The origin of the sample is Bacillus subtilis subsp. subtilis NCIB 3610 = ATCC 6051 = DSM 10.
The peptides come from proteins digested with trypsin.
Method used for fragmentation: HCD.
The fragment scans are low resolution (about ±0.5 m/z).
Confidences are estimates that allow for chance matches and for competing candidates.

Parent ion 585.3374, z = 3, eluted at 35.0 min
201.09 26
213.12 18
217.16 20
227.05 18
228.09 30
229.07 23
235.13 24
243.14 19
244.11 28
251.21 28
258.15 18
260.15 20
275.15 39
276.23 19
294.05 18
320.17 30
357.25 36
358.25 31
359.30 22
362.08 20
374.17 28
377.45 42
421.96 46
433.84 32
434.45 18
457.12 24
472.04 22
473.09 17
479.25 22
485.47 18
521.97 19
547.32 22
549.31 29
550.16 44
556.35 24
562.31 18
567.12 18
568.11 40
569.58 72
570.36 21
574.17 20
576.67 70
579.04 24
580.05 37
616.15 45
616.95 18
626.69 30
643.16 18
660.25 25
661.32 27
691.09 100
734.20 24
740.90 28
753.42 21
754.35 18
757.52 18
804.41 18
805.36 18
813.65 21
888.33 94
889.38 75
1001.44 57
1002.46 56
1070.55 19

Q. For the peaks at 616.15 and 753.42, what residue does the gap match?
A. The spacing of 137.27 matches histidine (H), whose residue mass is 137.06.

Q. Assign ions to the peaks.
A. 275.15 [y_2], 320.17 [b_2], 374.17 [y_3], 433.84 [y_7^2+], 569.58 [b_10^2+], 616.15 [y_5], 626.69 [b_11^2+], 660.25 [b_6], 691.09 [b_12^2+], 753.42 [y_6], 804.41 [b_14^2+], 888.33 [b_8], 1001.44 [b_9]

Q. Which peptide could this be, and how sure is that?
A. RYPVGSIDLHLEVKK
Confidence: 99%

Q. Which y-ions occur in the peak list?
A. y2, y3, y5, y6 and y7.

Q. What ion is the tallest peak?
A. At m/z 691.09: b_12^2+, corresponding to the first 12 residues (RYPVGSIDLHLE), charge 2+.